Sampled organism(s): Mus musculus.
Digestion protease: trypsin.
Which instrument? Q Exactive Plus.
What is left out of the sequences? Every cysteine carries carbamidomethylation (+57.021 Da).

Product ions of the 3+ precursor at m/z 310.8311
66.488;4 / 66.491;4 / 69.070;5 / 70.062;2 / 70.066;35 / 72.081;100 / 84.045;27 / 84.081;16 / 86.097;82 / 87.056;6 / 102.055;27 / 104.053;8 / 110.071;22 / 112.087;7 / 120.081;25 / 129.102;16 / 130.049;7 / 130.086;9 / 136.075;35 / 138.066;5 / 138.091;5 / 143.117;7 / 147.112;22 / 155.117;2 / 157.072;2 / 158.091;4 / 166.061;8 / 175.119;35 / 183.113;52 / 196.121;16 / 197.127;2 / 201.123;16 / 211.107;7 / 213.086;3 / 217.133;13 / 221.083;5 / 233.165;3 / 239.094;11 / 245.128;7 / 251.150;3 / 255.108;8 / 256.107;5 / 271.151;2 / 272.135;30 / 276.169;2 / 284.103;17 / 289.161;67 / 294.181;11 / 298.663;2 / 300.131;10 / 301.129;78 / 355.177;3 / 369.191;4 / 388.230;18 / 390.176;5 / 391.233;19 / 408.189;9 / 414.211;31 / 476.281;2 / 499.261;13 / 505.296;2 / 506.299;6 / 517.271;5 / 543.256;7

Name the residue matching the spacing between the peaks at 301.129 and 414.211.
gap=113.082; residue=leucine or isoleucine (L/I); residue mass=113.084

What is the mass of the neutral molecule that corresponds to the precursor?
That works out to 929.471 Da: (m/z − 1.00728) × 3.

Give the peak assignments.
175.119: y1
289.161: y2
388.230: y3
517.271: y4
301.129: b2
414.211: b3
543.256: b4
272.135: b4++
158.091: y1-NH3
271.151: y2-H2O
499.261: y4-H2O
251.150: internal HI
72.081: immonium V
84.045: immonium E-H2O
86.097: immonium L/I
87.056: immonium N
102.055: immonium E
110.071: immonium H
112.087: immonium R-NH3
136.075: immonium Y

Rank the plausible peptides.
{"YHIEVNR": 0.99}

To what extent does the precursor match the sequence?
The expected m/z is 310.8312, making the error -0.5 ppm.

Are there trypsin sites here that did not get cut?
No.